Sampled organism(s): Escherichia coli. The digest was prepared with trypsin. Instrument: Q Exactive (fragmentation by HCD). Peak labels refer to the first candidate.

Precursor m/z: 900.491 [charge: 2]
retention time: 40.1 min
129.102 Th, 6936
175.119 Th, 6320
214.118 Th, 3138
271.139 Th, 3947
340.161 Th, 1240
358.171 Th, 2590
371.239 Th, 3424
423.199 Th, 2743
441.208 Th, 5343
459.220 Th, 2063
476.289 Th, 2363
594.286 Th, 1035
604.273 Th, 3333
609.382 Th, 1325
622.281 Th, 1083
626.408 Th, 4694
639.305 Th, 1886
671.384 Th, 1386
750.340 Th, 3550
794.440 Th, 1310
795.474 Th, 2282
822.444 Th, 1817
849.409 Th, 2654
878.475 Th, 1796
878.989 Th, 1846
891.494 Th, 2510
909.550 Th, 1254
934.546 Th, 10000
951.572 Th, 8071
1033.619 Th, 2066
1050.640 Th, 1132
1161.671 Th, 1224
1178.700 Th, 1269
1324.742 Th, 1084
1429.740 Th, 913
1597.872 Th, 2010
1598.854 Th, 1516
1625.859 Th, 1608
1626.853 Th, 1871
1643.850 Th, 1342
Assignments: 129.10 -> a1 | 175.12 -> y1 | 214.12 -> b2 | 271.14 -> b3 | 340.16 -> b4-H2O | 358.17 -> b4 | 371.24 -> y3 | 441.21 -> b5-H2O | 459.22 -> b5 | 476.29 -> y8 2+ | 594.29 -> a6 | 604.27 -> b6-H2O | 609.38 -> y5-NH3 | 622.28 -> b6 | 626.41 -> y5 | 671.38 -> y11 2+ | 750.34 -> b7 | 822.44 -> y15 2+ | 849.41 -> b8 | 934.55 -> y8-NH3 | 951.57 -> y8 | 1033.62 -> y9-NH3 | 1050.64 -> y9 | 1161.67 -> y10-NH3 | 1178.70 -> y10 | 1324.74 -> y11-NH3 | 1429.74 -> b13 | 1597.87 -> a15 | 1625.86 -> b15 | 1626.85 -> y15-NH3
Matches:
1. (cam)-VGGSTYQVPVEVRPVR [0.90]
PTMs: carbamidomethylation on the N-terminus
Elemental formula: C79H130N24O24
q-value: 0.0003
From protein: Small ribosomal subunit protein uS7 (rpsG, P66607)
Species: Escherichia coli
Neutral mass: 1798.967 Da
Order not shown by the fragments: P9-E11, V12-R13, P14-V15